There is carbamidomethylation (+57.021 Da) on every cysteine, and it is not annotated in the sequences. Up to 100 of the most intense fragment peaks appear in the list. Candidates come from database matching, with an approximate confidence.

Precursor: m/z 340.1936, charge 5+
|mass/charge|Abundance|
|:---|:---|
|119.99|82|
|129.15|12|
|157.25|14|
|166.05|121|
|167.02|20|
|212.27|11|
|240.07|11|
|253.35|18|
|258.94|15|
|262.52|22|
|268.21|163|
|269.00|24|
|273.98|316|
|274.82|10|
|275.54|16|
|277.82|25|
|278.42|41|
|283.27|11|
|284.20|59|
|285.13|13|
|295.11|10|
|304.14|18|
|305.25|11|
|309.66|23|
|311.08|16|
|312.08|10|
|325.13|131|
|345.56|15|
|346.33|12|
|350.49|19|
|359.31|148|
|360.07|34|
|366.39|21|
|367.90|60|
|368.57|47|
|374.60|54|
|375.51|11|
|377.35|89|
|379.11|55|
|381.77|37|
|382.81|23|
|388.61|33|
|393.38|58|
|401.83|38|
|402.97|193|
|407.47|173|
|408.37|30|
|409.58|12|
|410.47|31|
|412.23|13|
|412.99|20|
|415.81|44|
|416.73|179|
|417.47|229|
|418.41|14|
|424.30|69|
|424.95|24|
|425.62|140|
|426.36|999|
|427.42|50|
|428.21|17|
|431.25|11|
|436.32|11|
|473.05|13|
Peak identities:
- y2+, 284.20
- y7++, 425.62
- b8++, 424.30
- y6++ or b11+++, 377.35
- imm. F, 119.99
Possible peptides:
- AIHVKGQLPNAHFHK - secure
Formula: C78H121N25O18 | Monoisotopic mass: 1695.9321 Da | Precursor mass error: -0.3 ppm | Explained intensity: 10% | Backbone bonds with an ion: 2 of 14 | Protein: Large ribosomal subunit protein eL13 (rpl13, O74175) | Neutral mass: 1695.932 Da

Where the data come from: Sampled organism(s): Schizosaccharomyces pombe OY26. Conditions of this sample: strain: oy26; material: whole cell lysate; extract: in-gel digest with AspN. Proteolytic enzyme: Asp-N. The spectra come from LTQ Orbitrap Elite, and fragmentation was by CID. The fragment scans are low resolution (about ±0.5 m/z).